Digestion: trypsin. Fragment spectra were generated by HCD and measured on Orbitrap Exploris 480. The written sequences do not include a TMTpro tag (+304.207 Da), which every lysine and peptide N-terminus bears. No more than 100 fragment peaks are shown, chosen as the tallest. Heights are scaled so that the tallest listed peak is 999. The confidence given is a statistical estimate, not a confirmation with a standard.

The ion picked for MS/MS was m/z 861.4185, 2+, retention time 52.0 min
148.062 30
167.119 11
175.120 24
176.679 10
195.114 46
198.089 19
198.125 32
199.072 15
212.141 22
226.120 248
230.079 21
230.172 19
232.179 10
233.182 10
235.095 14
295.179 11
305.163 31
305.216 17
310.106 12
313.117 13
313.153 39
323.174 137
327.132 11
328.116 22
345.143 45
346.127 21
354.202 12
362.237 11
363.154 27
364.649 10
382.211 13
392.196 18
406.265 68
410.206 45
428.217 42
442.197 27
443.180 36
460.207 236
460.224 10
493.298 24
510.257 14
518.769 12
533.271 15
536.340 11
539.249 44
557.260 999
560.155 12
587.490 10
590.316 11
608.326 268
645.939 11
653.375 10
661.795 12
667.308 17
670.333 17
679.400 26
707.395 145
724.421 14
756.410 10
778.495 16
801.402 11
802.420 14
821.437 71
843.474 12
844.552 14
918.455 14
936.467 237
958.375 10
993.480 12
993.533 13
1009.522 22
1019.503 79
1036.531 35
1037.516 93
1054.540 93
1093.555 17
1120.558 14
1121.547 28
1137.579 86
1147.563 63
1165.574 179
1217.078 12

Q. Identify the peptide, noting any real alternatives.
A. {"TSDVNDTQPPQSE": 0.99}

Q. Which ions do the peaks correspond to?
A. y1 148.062; y2 235.095; y3 363.154; y4 460.207; y5 557.260; b1 406.265; b2 493.298; b3 608.326; b4 707.395; b5 821.437; b6 936.467; b7 1037.516; b8 1165.574; y3-H2O 345.143; y3-NH3 346.127; y4-H2O 442.197; y4-NH3 443.180; y5-H2O 539.249; y6-H2O 667.308; b3-H2O 590.316; b6-H2O 918.455; b7-H2O 1019.503; b8-H2O 1147.563; a4 679.400; a7 1009.522; a8 1137.579; int PP-CO 167.119; int PP 195.114; int QP-CO 198.125; int QP 226.120; int ND 230.079; int PQS 313.153; int QPP 323.174; int PPQS 410.206; whole tag 305.216